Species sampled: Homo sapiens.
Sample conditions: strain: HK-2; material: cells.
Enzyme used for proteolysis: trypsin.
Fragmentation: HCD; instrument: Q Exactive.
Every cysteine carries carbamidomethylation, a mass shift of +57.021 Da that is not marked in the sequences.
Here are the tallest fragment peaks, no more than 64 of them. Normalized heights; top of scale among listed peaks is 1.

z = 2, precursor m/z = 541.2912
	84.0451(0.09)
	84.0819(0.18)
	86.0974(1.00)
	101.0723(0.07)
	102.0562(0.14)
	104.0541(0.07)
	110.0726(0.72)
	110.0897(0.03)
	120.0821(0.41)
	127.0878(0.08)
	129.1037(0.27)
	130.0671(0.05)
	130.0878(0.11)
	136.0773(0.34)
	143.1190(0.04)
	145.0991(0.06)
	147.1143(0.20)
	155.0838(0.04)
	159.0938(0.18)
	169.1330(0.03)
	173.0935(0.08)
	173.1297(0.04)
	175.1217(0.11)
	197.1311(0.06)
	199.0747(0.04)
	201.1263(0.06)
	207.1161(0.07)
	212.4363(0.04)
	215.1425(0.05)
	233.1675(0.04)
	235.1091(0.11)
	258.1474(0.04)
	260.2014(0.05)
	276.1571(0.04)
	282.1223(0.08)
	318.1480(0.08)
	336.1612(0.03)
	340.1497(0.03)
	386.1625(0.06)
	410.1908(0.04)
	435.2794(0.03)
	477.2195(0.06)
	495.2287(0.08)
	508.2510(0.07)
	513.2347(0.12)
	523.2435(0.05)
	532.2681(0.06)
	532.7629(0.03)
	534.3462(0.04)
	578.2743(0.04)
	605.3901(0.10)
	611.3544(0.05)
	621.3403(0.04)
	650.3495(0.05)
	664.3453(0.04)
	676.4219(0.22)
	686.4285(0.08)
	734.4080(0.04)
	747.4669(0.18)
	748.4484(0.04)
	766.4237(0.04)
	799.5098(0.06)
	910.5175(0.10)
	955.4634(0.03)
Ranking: {"EAFLITMEK": "possible, 50%"}
Measured neutral mass: 1080.568 Da
Explained peaks: 147.1143 y1+, 276.1571 y2+, 508.2510 y4+, 734.4080 y6+, 129.1037 y1-H2O+, 130.0878 y1-NH3+, 258.1474 y2-H2O+, 102.0562 a1+, 173.0935 a2+, 532.2681 parent-H2O++, 532.7629 parent-NH3++, 84.0451 Imm-E-H2O, 84.0819 Imm-K-NH3, 86.0974 Imm-L/I, 104.0541 Imm-M, 120.0821 Imm-F